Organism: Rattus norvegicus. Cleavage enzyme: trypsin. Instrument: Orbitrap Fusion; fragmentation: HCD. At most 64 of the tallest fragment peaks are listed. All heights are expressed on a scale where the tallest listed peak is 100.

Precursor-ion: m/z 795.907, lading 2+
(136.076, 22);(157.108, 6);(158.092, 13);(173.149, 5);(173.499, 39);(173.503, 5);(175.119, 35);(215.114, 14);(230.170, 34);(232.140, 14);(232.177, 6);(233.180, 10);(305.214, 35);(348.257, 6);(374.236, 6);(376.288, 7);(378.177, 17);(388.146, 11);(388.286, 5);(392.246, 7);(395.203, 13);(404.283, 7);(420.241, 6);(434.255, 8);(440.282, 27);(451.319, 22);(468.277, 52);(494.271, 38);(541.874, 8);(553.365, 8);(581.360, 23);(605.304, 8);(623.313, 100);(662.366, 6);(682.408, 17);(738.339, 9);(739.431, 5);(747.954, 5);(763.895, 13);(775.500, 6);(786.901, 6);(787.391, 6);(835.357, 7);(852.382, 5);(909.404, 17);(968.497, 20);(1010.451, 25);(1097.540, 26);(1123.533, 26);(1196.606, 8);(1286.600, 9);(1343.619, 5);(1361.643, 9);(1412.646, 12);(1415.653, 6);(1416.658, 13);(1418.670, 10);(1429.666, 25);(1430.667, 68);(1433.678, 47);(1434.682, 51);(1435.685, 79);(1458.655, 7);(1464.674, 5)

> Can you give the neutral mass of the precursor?
The calculation (m/z − 1.00728) × 2 returns 1589.799 Da.

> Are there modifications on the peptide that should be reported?
Yes. To be listed: a TMTpro tag on the N-terminus.

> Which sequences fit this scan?
#1 (+304.21)-YLTGNDEVYGR, probability 0.99

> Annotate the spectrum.
175.119 y(1), 232.140 y(2), 395.203 y(3), 494.271 y(4), 623.313 y(5), 738.339 y(6), 852.382 y(7), 909.404 y(8), 1010.451 y(9), 1123.533 y(10), 468.277 b(1), 581.360 b(2), 682.408 b(3), 739.431 b(4), 968.497 b(6), 1097.540 b(7), 1196.606 b(8), 157.108 y(1)-H2O, 158.092 y(1)-NH3, 215.114 y(2)-NH3, 378.177 y(3)-NH3, 605.304 y(5)-H2O, 835.357 y(7)-NH3, 440.282 a(1), 553.365 a(2), 786.901 prec-H2O++, 787.391 prec-NH3++, 388.146 TGND internal, 136.076 Imm-Y, 305.214 tag ion